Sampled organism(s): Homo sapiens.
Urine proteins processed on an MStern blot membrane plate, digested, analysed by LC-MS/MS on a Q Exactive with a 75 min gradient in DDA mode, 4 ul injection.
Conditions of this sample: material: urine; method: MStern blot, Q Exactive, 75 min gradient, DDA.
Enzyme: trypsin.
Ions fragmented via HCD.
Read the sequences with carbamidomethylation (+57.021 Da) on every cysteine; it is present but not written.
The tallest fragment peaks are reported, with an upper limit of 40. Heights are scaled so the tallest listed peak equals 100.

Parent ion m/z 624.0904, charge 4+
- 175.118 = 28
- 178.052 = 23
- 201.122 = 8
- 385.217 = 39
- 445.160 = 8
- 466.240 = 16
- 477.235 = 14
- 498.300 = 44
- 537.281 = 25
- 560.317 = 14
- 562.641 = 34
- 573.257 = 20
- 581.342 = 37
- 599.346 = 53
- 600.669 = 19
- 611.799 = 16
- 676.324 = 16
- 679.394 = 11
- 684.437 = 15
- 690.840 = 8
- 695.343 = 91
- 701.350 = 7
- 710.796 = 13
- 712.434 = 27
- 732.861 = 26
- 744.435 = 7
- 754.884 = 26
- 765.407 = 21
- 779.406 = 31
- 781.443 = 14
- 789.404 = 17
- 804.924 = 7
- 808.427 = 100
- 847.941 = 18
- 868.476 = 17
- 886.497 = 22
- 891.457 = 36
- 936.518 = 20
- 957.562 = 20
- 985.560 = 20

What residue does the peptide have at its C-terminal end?
That is arginine (R).

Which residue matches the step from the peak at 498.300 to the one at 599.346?
The step is 101.046; threonine (T) has residue mass 101.048 and matches it.

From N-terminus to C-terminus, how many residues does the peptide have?
The peptide is 22 residues long.

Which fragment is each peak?
175.118 [y1]; 466.240 [y4]; 537.281 [y5]; 695.343 [y7]; 808.427 [y8]; 936.518 [y9]; 690.840 [y12++]; 754.884 [y13++]; 847.941 [y15++]; 891.457 [y16++]; 385.217 [b3]; 498.300 [b4]; 599.346 [b5]; 712.434 [b6]; 886.497 [b8]; 985.560 [b9]; 779.406 [b13++]; 562.641 [b14+++]; 581.342 [b5-H2O]; 781.443 [b7-H2O]; 868.476 [b8-H2O]; 684.437 [a6]; 957.562 [a9]; 201.122 [int LS]; 445.160 [int CFH]; 573.257 [int KCFH]

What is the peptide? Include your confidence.
RIDITLSSVKCFHKLASAYGAR
Reliability: 99%

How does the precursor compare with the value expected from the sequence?
With a calculated m/z of 624.0903, the error comes to +0.1 ppm.

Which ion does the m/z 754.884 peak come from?
The ion observed at m/z 754.884 is y13++. It represents the last 13 residues (KCFHKLASAYGAR), charge 2+.

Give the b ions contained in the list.
b3, b4, b5, b6, b8, b9, b13 and b14.

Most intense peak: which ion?
The ion y8 accounts for m/z 808.427: the last 8 residues (LASAYGAR), charge 1+.